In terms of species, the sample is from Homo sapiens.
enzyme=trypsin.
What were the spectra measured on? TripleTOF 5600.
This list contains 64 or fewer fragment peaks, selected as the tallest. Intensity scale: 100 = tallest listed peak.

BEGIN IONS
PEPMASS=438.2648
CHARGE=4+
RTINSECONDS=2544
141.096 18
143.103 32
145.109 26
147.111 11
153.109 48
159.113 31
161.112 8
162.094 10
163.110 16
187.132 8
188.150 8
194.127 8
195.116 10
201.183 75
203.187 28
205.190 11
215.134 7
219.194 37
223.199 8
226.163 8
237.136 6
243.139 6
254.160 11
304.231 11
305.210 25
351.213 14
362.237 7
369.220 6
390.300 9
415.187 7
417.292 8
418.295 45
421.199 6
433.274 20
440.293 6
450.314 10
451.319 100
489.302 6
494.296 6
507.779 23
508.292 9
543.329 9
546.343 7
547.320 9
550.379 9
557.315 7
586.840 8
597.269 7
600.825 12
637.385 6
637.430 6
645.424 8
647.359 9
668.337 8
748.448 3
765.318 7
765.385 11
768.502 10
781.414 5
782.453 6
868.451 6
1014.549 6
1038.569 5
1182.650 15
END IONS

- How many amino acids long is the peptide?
  10 residues long.

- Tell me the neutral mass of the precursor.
  1749.030 Da; that is (m/z − 1.00728) times 4.

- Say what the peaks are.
  226.16 y(1)^2
305.21 whole tag
351.21 internal-PRP
390.30 a(1)
418.30 b(1)
433.27 b(5)^2
451.32 y(1)
507.78 b(6)^2
550.38 y(2)
557.32 b(7)^2
600.83 b(8)^2
637.43 y(3)
768.50 b(4)
868.45 y(5)-NH3
1014.55 b(6)
1182.65 b(8)-H2O

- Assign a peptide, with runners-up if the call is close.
  [iTRAQ8plex]-LPRPPC[Methylthio]VSVK[iTRAQ8plex]
Conf.: near certain, 99%